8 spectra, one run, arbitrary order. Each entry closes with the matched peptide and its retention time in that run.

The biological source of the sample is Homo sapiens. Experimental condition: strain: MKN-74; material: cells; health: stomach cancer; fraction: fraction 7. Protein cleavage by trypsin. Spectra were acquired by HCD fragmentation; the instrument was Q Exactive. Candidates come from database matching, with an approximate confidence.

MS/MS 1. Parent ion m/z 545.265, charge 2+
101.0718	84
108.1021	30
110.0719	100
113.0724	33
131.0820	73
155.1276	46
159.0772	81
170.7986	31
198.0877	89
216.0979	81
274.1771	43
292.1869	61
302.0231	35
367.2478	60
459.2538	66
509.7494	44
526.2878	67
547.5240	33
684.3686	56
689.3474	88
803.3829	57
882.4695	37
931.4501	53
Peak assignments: 110.0719 = imm(H), 131.0820 = a2, 155.1276 = y1, 159.0772 = b2, 198.0877 = b3-18, 216.0979 = b3, 274.1771 = y2-18, 292.1869 = y2, 509.7494 = y9(2+), 526.2878 = y4, 689.3474 = y5, 803.3829 = y6, 931.4501 = y8
Sequence: ASGANYSFHK[Label:13C(6)15N(2)] (99%)
Recorded at 16.6 min

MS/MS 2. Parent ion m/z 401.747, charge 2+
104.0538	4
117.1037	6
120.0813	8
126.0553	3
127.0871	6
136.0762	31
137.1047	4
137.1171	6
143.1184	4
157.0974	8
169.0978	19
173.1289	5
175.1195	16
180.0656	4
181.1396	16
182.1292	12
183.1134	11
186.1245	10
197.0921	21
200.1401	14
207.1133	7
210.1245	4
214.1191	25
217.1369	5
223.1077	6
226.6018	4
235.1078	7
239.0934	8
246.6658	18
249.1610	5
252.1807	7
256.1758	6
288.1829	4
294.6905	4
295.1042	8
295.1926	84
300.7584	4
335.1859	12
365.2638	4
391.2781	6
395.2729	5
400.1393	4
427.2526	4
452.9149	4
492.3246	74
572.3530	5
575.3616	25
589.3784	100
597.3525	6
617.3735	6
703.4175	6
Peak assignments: 181.1396 = y1, 186.1245 = a2, 197.0921 = b2-17, 214.1191 = b2, 246.6658 = y4(2+), 295.1926 = y5(2+), 395.2729 = y3, 492.3246 = y4, 572.3530 = y5-17, 589.3784 = y5, 703.4175 = y6
Sequence: VNPPTLR[Label:13C(6)] (99%)
Recorded at 26.7 min

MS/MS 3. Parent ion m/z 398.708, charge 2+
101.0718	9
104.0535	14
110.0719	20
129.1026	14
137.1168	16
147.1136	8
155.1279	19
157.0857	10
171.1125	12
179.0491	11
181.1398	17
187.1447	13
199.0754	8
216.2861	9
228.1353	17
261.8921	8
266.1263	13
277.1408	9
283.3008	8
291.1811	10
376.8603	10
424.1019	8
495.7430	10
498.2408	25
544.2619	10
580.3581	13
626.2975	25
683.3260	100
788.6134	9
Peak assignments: 104.0535 = imm(M), 171.1125 = b2, 181.1398 = y1, 228.1353 = b3, 498.2408 = y4, 626.2975 = y6, 683.3260 = y7
Sequence: LGGAGMER[Label:13C(6)] (99%)
Recorded at 13.2 min

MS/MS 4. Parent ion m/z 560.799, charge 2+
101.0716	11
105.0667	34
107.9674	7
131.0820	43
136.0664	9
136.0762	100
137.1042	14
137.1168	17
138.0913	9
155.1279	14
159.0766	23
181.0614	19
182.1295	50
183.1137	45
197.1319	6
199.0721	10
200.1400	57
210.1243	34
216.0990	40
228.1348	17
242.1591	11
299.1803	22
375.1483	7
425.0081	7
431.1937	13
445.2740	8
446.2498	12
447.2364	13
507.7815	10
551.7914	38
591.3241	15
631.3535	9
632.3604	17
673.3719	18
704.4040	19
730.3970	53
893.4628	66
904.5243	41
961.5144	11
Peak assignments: 101.0716 = a1, 136.0762 = imm(Y), 137.1168 = y1-18, 155.1279 = y1, 200.1400 = a2, 210.1243 = b2-18, 228.1348 = b2, 242.1591 = y2, 299.1803 = y3, 431.1937 = b4-17, 446.2498 = y4, 447.2364 = y8(2+), 551.7914 = precursor-18(2+), 673.3719 = y6, 730.3970 = y7, 893.4628 = y8
Sequence: QVYGLNFGSK[Label:13C(6)15N(2)] (99%)
Recorded at 64.7 min

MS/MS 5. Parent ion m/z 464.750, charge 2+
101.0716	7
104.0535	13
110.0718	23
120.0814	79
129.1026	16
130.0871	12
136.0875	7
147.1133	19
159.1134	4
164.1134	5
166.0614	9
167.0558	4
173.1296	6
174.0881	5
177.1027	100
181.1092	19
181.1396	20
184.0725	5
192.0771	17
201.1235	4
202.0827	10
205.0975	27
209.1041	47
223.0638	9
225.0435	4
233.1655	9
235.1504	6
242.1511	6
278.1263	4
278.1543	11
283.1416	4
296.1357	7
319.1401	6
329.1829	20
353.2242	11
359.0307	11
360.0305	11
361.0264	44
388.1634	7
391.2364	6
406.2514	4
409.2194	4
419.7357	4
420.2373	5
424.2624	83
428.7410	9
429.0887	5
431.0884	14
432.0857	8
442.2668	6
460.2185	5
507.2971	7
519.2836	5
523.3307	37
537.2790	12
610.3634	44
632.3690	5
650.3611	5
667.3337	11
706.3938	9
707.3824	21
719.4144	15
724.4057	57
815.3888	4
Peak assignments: 120.0814 = imm(F), 164.1134 = y1-17, 174.0881 = internal NS-28, 177.1027 = a2, 181.1396 = y1, 184.0725 = internal NS-18, 202.0827 = internal NS, 205.0975 = b2, 235.1504 = y2-17, 319.1401 = b3, 353.2242 = y3, 388.1634 = b4-18, 406.2514 = y4-18, 424.2624 = y4, 523.3307 = y5, 610.3634 = y6, 706.3938 = y7-18, 707.3824 = y7-17, 724.4057 = y7
Sequence: GFNSVATAR[Label:13C(6)] (99%)
Recorded at 23.2 min

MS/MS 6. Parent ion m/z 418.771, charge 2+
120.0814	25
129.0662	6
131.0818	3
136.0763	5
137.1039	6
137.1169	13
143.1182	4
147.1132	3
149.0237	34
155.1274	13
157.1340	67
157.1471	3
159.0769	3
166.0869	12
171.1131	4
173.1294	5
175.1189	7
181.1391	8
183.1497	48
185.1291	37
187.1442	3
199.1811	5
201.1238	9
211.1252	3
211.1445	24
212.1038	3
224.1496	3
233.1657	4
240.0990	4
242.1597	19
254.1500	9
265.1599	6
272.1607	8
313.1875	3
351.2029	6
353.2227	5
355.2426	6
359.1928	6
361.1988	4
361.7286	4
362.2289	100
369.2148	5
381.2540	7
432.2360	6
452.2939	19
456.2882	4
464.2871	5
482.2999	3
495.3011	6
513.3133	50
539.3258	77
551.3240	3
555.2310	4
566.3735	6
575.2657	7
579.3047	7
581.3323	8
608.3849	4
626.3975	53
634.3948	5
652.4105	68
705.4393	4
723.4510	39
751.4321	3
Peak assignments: 131.0818 = internal GT-28, 137.1169 = y1-18, 143.1182 = internal LG-28, 155.1274 = y1, 159.0769 = internal GT, 171.1131 = internal LG, 173.1294 = internal LS-28, 183.1497 = a2, 201.1238 = internal LS, 211.1445 = b2, 224.1496 = y2-18, 242.1597 = y2, 254.1500 = internal LGT-18, 272.1607 = internal LGT, 353.2227 = y7-18(2+), 355.2426 = y3, 359.1928 = internal GTLS, 362.2289 = y7(2+), 369.2148 = internal PLGT, 381.2540 = b4, 456.2882 = y4, 464.2871 = b5-18, 482.2999 = b5, 495.3011 = y5-18, 513.3133 = y5, 608.3849 = y6-18, 626.3975 = y6, 705.4393 = y7-18, 723.4510 = y7
Sequence: LPLGTLSK[Label:13C(6)15N(2)] (99%)
Recorded at 45.8 min

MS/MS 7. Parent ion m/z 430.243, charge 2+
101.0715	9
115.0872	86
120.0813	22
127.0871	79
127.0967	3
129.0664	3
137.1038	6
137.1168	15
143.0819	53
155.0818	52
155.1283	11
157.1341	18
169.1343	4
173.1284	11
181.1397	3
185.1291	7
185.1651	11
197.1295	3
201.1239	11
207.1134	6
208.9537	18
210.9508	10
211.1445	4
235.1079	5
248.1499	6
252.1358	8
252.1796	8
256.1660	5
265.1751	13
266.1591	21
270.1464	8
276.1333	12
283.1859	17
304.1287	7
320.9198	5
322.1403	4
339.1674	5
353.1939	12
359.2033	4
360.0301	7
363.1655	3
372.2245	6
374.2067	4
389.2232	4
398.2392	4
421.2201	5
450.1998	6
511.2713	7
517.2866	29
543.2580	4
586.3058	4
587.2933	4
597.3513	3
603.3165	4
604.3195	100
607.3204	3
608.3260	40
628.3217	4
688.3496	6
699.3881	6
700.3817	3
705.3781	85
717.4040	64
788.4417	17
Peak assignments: 101.0715 = imm(Q), 115.0872 = a2, 120.0813 = imm(F), 137.1168 = y1-18, 143.0819 = b2, 155.1283 = y1, 157.1341 = internal AL-28, 173.1284 = internal LS-28, 185.1291 = internal AL, 201.1239 = internal LS, 207.1134 = internal SF-28, 235.1079 = internal SF, 256.1660 = b3, 265.1751 = y2-18, 266.1591 = y2-17, 276.1333 = internal FQ, 283.1859 = y2, 304.1287 = internal SSF-18, 322.1403 = internal SSF, 359.2033 = y6(2+), 363.1655 = internal SFQ, 450.1998 = internal SSFQ, 517.2866 = y4, 586.3058 = y5-18, 587.2933 = y5-17, 604.3195 = y5, 699.3881 = y6-18, 700.3817 = y6-17, 717.4040 = y6, 788.4417 = y7
Sequence: AALSSFQK[Label:13C(6)15N(2)] (99%)
Recorded at 25.9 min

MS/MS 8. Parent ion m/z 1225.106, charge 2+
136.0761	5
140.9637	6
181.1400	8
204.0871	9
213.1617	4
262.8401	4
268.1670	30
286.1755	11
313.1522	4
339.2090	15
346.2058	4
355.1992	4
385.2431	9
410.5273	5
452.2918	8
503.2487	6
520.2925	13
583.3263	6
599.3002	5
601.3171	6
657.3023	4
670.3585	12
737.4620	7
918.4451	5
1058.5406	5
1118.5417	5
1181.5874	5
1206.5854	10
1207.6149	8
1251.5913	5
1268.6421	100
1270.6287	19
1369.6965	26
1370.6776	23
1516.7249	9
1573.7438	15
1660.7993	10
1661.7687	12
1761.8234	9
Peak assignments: 181.1400 = y1, 268.1670 = y2, 286.1755 = b3, 313.1522 = internal TPGG, 339.2090 = y3, 385.2431 = b4, 452.2918 = y4, 583.3263 = y5, 601.3171 = b6, 670.3585 = y6, 1181.5874 = b12, 1251.5913 = y14-17, 1268.6421 = y14, 1369.6965 = y15, 1516.7249 = y16, 1573.7438 = y17, 1660.7993 = y18, 1761.8234 = y19
Sequence: ATLVESSTSGFTPGGGGSSVSMIASR[Label:13C(6)] (99%)
Recorded at 95.6 min